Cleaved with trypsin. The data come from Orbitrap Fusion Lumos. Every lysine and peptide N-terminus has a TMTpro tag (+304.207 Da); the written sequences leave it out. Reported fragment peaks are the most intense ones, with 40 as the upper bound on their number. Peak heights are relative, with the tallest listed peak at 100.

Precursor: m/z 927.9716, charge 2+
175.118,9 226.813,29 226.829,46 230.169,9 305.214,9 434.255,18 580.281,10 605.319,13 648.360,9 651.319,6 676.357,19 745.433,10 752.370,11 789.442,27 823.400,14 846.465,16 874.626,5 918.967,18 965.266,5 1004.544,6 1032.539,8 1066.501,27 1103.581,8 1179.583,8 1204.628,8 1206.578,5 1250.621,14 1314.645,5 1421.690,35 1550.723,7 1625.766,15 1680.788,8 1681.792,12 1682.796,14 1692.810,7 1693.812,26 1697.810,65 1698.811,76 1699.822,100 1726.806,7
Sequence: Q[Deamidated]GNALGWATAGGSGFR
Confidence in the match: 99%
Chemical formula: C75[13C]7H124N22[15N]2O25; Calculated monoisotopic mass: 1853.9345 Da; Precursor mass error: -3.2 ppm; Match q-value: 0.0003; Measured neutral mass: 1853.929 Da; Order not shown by the fragments: G2-N3, G11-F15
Peak labels:
  175.12 y1
  305.21 cleaved tag
  434.26 b1
  580.28 y6
  605.32 b3
  648.36 a4
  651.32 y7
  676.36 b4
  752.37 y8
  789.44 b5
  823.40 y9
  846.47 b6
  918.97 p-H2O^2+
  1004.54 a7
  1032.54 b7
  1066.50 y11
  1103.58 b8
  1179.58 y12
  1204.63 b9
  1250.62 y13
  1421.69 y15